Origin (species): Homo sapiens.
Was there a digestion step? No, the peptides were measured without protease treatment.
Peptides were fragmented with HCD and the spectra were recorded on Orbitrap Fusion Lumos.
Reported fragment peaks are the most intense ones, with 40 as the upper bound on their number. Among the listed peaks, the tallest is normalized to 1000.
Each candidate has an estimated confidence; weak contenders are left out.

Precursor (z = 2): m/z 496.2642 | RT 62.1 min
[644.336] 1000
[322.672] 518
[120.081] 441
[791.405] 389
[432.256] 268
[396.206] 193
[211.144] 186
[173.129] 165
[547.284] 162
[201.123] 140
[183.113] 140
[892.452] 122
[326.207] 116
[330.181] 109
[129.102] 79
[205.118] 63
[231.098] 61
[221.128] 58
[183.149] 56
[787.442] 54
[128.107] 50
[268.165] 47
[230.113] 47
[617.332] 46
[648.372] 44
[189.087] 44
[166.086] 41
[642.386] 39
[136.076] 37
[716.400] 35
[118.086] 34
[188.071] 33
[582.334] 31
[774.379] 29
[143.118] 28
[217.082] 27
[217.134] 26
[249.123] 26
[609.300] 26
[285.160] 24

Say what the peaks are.
ion	m/z
y4	432.256
y5	547.284
y6	644.336
y6²⁺	322.672
y7	791.405
y7²⁺	396.206
y8	892.452
b2	201.123
y7-NH3	774.379
b2-H2O	183.113
b3-H2O	330.181
a2	173.129
int TF-CO	221.128
int TF	249.123
imm. F	120.081

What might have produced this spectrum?
VTFPDGRSL
Confidence in the match: confident
Next best: none close